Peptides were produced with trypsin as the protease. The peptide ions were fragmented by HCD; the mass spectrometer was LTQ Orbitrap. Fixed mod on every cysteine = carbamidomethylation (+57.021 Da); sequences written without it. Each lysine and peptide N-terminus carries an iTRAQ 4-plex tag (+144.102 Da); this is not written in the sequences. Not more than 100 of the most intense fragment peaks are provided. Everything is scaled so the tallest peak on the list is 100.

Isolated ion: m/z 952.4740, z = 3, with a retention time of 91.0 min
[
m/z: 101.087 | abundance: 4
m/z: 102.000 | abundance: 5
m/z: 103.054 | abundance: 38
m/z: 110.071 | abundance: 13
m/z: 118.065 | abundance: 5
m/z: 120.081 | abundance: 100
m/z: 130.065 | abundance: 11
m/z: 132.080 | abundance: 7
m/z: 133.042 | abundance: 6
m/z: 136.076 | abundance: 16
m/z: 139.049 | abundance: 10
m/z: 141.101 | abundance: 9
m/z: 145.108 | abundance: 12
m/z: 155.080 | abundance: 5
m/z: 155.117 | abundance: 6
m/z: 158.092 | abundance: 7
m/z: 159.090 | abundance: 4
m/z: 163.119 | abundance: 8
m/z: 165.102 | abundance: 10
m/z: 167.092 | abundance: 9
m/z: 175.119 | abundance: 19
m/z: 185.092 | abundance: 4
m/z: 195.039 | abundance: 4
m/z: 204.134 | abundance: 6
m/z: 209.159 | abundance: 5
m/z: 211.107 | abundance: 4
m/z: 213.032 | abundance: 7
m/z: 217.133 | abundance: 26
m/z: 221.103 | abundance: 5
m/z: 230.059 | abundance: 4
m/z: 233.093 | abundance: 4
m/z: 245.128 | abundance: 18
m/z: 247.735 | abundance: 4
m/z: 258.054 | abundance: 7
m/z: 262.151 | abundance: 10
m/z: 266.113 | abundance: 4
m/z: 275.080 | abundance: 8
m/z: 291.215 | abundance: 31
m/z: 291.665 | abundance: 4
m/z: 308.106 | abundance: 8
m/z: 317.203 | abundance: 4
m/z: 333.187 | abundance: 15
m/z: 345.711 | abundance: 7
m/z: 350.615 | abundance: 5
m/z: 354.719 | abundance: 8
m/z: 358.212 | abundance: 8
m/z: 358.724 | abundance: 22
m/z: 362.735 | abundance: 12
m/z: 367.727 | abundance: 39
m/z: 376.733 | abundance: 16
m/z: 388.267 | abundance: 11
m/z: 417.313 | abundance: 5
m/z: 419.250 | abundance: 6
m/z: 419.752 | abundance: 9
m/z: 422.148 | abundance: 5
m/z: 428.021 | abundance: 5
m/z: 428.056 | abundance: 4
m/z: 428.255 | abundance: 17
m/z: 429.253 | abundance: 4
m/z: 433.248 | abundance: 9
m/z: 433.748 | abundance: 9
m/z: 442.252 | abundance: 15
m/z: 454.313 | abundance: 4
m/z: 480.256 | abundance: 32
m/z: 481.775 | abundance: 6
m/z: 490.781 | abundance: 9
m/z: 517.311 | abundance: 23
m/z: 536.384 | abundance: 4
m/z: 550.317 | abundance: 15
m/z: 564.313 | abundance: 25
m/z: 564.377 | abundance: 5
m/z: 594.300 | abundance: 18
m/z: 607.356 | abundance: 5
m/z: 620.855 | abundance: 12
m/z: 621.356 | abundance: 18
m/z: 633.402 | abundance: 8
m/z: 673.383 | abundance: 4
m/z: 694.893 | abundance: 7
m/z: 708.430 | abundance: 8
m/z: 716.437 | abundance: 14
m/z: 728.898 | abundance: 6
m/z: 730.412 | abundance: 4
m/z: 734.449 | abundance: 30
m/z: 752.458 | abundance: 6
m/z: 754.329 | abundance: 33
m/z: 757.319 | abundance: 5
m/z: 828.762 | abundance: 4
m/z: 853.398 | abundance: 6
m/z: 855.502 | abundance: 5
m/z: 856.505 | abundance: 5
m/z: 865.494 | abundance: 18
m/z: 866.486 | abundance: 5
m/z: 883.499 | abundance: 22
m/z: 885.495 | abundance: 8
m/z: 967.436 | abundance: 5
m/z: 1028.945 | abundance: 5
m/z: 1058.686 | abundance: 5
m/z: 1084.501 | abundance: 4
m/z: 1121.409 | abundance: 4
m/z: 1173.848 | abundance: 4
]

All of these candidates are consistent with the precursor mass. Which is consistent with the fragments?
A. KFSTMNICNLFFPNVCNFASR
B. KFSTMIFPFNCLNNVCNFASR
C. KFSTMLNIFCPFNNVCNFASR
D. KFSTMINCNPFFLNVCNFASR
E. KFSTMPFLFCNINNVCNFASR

E.

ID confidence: 0.99
Peak assignments:
175.119	y1
262.151	y2
333.187	y3
480.256	y4
594.300	y5
754.329	y6
853.398	y7
967.436	y8
417.313	b1
209.159	b1++
564.377	b2
752.458	b4
376.733	b4++
883.499	b5
442.252	b5++
490.781	b6++
564.313	b7++
620.855	b8++
158.092	y1-NH3
245.128	y2-NH3
633.402	b3-H2O
317.203	b3-H2O++
734.449	b4-H2O
367.727	b4-H2O++
865.494	b5-H2O
433.248	b5-H2O++
481.775	b6-H2O++
536.384	a2
855.502	a5
275.080	int(CN)
308.106	int(FC)
358.212	int(PFL)
422.148	int(FCN)
120.081	Imm-F
133.042	Imm-C(cam)
433.748	b5-H2O++ iso1
621.356	b8++ iso1
856.505	a5 iso1